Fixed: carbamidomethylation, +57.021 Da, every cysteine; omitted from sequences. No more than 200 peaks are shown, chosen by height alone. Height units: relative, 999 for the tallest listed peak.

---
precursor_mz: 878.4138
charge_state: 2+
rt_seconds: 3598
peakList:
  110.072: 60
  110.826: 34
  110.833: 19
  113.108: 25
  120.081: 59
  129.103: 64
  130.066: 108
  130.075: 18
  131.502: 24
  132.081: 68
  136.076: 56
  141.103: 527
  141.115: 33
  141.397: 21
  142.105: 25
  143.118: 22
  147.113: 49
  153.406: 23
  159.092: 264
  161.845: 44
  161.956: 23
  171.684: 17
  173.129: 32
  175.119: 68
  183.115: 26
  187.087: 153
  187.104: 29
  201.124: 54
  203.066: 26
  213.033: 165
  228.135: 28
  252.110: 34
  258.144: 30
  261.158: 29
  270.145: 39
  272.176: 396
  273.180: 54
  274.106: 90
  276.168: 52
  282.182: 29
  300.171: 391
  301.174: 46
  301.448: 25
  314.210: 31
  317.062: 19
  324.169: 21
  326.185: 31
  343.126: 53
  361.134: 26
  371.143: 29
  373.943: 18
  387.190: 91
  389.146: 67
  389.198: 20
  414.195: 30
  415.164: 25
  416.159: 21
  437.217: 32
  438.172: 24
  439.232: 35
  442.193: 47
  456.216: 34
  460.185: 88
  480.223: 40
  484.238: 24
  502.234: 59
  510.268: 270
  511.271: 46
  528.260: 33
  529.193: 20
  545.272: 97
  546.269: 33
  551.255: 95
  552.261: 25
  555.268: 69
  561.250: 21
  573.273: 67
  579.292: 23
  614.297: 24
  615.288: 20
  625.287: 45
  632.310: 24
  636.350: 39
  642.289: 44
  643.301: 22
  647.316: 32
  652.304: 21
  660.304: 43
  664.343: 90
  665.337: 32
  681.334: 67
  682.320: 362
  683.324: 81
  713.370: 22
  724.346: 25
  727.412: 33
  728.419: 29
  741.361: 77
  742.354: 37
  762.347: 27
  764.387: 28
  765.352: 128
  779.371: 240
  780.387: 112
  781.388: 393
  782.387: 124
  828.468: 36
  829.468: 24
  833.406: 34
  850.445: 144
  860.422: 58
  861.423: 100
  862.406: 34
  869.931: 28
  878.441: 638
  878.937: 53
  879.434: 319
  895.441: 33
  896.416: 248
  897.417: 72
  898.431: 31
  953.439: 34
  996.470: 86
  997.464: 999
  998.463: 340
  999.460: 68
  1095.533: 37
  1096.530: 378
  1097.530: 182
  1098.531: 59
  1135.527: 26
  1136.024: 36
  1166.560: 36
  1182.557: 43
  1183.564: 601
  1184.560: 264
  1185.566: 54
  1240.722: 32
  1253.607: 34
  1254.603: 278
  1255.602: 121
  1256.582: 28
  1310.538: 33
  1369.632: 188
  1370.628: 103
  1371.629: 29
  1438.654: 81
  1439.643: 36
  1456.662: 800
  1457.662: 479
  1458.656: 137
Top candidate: LWSDASVTDVGN[+0.9840]AYTR
Probability: 0.99
Modifications: deamidation on N12
Precursor error: +1.1 ppm
Share of listed intensity explained: 61%
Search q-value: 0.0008
Taxon: Danio rerio
Peak assignments:
136.076 Y immonium
159.092 W immonium
173.129 internal-VT-CO
175.119 y1
183.115 internal-VT-H2O
201.124 internal-VT
203.066 internal-SD
258.144 internal-ASV
272.176 a2
273.180 a2 isotope
274.106 internal-SDA
276.168 y2
300.171 b2
301.174 b2 isotope
361.134 internal-SDAS
389.146 internal-WSD
439.232 y3
460.185 internal-WSDA
502.234 b4
510.268 y4
511.271 y4 isotope
545.272 a5
573.273 b5
632.310 a6
642.289 b6-H2O
660.304 b6
682.320 y6
683.324 y6 isotope
741.361 b7-H2O
781.388 y7
782.387 y7 isotope
860.422 b8
896.416 y8
897.417 y8 isotope
997.464 y9
998.463 y9 isotope
999.460 y9 2nd isotope
1096.530 y10
1097.530 y10 isotope
1098.531 y10 2nd isotope
1183.564 y11
1184.560 y11 isotope
1185.566 y11 2nd isotope
1254.603 y12
1255.602 y12 isotope
1369.632 y13
1370.628 y13 isotope
1371.629 y13 2nd isotope
1438.654 y14-H2O
1456.662 y14
1457.662 y14 isotope
1458.656 y14 2nd isotope

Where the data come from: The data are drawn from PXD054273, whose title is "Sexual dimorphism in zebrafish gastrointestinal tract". This one is from Danio rerio. Conditions of this sample: material: gastrointestinal tract. The proteins were cleaved with trypsin. Acquisition: HCD on Q Exactive HF.